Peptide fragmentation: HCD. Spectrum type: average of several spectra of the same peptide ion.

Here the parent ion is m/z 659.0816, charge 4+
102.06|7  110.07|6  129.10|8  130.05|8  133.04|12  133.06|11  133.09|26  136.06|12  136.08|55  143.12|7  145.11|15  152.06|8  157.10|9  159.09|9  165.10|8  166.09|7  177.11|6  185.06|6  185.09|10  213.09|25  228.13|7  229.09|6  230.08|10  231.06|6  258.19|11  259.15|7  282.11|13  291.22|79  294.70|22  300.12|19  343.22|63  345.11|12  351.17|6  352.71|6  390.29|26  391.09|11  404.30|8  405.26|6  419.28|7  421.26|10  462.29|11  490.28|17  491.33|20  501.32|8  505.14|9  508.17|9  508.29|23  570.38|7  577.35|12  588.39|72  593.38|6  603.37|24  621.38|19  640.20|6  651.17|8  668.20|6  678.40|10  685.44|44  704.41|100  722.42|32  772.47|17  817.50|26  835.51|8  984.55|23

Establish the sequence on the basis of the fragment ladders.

Neutral precursor mass: 2632.297 Da, from m/z 659.0816 at charge 4+.

Starting from water plus a proton (19.018), the y series reads from the C-terminus:
y1 291.22: +272.20 = K(+144.10)
y2 390.29: +99.07 = V
y3 491.33: +101.04 = T
y4 588.39: +97.06 = P
y5 685.44: +97.05 = P
y6 772.47: +87.03 = S
y8 984.55: +212.08 = a gap, perhaps D + P
From the final y ion to the full peptide (MH+): 1648.75 = a stretch of undetermined residues

b-ion ladder, read starting at the N-terminus, from a single proton (1.007):
b1 258.19: +257.18 = L/I with the terminal +144.10
b2 421.26: +163.07 = Y
b3 508.29: +87.03 = S
b4 621.38: +113.09 = L/I
b5 722.42: +101.04 = T
b6 835.51: +113.09 = L/I

b 835.51 plus y 984.55 differs from the neutral mass plus two protons by 814.25 = a stretch of undetermined residues

So far the sequence reads (itraq4)-LYSLTL(814.25 Da)(212.08 Da)SPPTVK(itraq4), with masses in place of the unread parts. Mass does not tell L from I, so L stands for either.

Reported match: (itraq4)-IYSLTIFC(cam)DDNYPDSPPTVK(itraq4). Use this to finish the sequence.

Gap 814.25 -> FC(cam)DDNY (814.259)
Gap 212.08 -> PD (212.080)
The whole peptide comes to 2632.297 Da, against 2632.297 measured.

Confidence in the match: confident
Fragment annotation: immonium C(cam) (133.04); immonium Y (136.08); intact tag (145.11); int(SP-28) (157.10); int(SP) (185.09); int(PD) (213.09); int(DN) (230.08); int(DD) (231.06); b1 (258.19); int(PDS-18) (282.11); y1 (291.22); y4^2 (294.70); int(PDS) (300.12); y5^2 (343.22); int(DDN) (345.11); y2 (390.29); int(C(cam)DD) (391.09); b2 (421.26); b3-18 (490.28); y3 (491.33); int(C(cam)DDN) (505.14); int(DDNY) (508.17); b3 (508.29); y4-18 (570.38); y4 (588.39); a4 (593.38); b4-18 (603.37); b4 (621.38); y5 (685.44); b5-18 (704.41); b5 (722.42); y6 (772.47); b6-18 (817.50); b6 (835.51); y8 (984.55)